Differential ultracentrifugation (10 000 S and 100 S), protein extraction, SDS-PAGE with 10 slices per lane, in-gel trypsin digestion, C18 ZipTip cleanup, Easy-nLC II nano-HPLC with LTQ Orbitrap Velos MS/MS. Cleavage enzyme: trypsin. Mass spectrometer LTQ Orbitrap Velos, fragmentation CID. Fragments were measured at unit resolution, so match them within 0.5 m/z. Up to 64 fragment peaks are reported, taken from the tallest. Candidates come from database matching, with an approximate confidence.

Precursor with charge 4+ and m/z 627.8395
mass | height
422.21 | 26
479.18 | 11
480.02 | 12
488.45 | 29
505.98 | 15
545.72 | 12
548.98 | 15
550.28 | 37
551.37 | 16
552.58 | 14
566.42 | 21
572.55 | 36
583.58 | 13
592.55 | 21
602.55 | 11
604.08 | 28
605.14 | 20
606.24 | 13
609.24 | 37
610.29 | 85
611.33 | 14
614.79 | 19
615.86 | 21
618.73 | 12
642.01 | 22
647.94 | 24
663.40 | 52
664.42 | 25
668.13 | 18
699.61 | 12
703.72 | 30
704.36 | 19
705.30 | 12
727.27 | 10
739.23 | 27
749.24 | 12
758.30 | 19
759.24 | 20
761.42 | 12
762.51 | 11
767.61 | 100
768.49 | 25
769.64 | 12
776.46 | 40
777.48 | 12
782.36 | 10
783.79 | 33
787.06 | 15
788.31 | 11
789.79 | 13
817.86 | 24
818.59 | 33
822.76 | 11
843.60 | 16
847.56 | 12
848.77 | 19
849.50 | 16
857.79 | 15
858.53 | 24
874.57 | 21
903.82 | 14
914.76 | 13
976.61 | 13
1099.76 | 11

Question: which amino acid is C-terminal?
K = lysine.

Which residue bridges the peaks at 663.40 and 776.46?
Observed 113.06, residue mass 113.08, matched to leucine or isoleucine (L/I).

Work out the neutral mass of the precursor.
2507.329 Da, calculated as (m/z − 1.00728) × 4.

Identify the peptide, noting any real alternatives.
{"AASEFVVGLTGAASATVEALIQQFK": "secure"}

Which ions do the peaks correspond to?
422.21  y3
550.28  y4
551.37  y4 iso1
663.40  y5
664.42  y5 iso1
668.13  y12^2
703.72  y13^2
704.36  b7
761.42  b8
767.61  y15^2
776.46  y6
777.48  y6 iso1
817.86  y16^2
847.56  y7
874.57  y17^2 or b9
976.61  y8